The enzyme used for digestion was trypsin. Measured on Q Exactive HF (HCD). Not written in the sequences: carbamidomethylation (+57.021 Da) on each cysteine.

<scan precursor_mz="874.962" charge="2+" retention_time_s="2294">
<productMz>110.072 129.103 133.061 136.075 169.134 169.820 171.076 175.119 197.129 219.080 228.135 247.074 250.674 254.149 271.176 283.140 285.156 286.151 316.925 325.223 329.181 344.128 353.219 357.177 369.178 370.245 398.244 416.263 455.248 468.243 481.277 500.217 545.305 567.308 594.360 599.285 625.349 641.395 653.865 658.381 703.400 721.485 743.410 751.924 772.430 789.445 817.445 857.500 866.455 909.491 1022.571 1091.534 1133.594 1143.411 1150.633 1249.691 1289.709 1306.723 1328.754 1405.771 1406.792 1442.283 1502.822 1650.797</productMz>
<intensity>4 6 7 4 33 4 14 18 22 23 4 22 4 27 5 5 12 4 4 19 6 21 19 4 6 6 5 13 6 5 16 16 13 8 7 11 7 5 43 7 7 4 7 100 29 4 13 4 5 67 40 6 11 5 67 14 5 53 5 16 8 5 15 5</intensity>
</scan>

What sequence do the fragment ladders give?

The uncharged mass of the precursor at m/z 874.962 (2+) is 1747.909 Da.

The y series goes from the C-terminus, and its starting value is water plus a proton (19.018):
y1 175.119: +156.101 = R
y3 416.263: +241.144 = a gap that may be L/I + Q (this step gives no order)
y4 545.305: +129.042 = E
y6 772.430: +227.125 = a gap that may be A + R, or L/I + N, or Q + V (this step gives no order)
y7 909.491: +137.061 = H
y8 1022.571: +113.080 = L/I
y9 1150.633: +128.062 = Q
y10 1249.691: +99.058 = V
y11 1306.723: +57.032 = G
Delta (MH+ - last y): 442.19 = residues left unassigned

b ladder as read from the N-terminus, with a proton (1.007) as the base:
b2 247.074: +246.067 = a gap that may be D + M (this step gives no order)
b3 344.128: +97.054 = P
b? 500.217: +156.089 = a gap that may be R, or G + V (this step gives no order)
b? 599.285: +99.068 = V
b? 1091.534: +492.249 = residues left unassigned

Between the cleavages of b 344.128 and y 1306.723, by the precursor mass: 99.07 = V
Between the cleavages of b 1091.534 and y 772.430, by the precursor mass: 114.04 = N
Between the cleavages of b 1091.534 and y 545.305, by the precursor mass: 113.08 = L/I

These steps get as far as [246.067 Da]PVGVQLHNLE[241.144 Da]R, leaving the gaps open. Each L may be isoleucine.

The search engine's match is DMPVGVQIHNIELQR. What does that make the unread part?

246.067 Da is DM, whose residues add up to 246.067.
241.144 Da is LQ, whose residues add up to 241.143.
Calculated mass 1747.904 Da; observed 1747.909 Da.

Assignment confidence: confident, 99%
Peaks accounted for: H immonium (110.07), internal PV-CO (169.13), y1 (175.12), internal PV (197.13), a2 (219.08), internal VQ (228.14), b2 (247.07), internal PVG (254.15), internal GVQ (285.16), y2-NH3 (286.15), b3 (344.13), internal PVGV (353.22), internal NIE (357.18), y3 (416.26), y7 2+ (455.25), internal PVGVQ (481.28), b5 (500.22), y4 (545.31), y9-NH3 2+ (567.31), internal PVGVQI (594.36), b6 (599.29), y10 2+ (625.35), y11 2+ (653.87), y12 2+ (703.40), y13-NH3 2+ (743.41), y13 2+ (751.92), y6 (772.43), y14 2+ (817.45), y7 (909.49), y8 (1022.57), b10 (1091.53), y9 (1150.63), y10 (1249.69), y11 (1306.72)